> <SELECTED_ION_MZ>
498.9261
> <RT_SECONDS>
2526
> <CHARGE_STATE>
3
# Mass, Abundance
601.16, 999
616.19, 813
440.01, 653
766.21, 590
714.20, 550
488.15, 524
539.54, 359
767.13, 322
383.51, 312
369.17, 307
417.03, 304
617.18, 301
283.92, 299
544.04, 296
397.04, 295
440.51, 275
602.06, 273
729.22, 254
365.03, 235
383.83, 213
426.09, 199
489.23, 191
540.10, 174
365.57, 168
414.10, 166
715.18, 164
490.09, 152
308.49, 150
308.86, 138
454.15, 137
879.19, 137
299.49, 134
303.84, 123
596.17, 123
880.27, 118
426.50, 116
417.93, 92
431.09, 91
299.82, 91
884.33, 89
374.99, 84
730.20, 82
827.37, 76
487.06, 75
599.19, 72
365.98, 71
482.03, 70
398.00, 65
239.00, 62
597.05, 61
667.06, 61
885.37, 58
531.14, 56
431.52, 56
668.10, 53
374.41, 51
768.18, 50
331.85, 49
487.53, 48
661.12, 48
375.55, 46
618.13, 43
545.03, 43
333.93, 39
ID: AGAHTNDVIQALER
Estimated probability: 99%
Precursor mass error: -1.5 ppm
Bonds covered: 6 of 13
Precursor neutral mass: 1493.756 Da
Residues whose order the peaks leave open: A1-D7, E13-R14
What each peak is:
b7^2: 333.93
b8^2: 383.51
y3: 417.03
y3 isotope: 417.93
b9-18^2: 431.09
b9^2: 440.01
y4: 488.15
y4 isotope: 489.23
b11^2: 539.54
b12^2: 596.17
y5-17: 599.19
y5: 616.19
y5 isotope: 617.18
b7: 667.06
y6: 729.22
y6 isotope: 730.20
b8: 766.21
b8 isotope: 767.13
b9: 879.19

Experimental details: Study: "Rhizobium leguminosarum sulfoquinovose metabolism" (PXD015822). organism=Rhizobium cf. leguminosarum. Conditions of this sample: material: whole cell lysate; treatment: sulfoquinovose. The digestion used trypsin. Peptides were fragmented with CID and the spectra were recorded on LTQ Orbitrap Elite. MS2 resolution: low (0.5 m/z tolerance).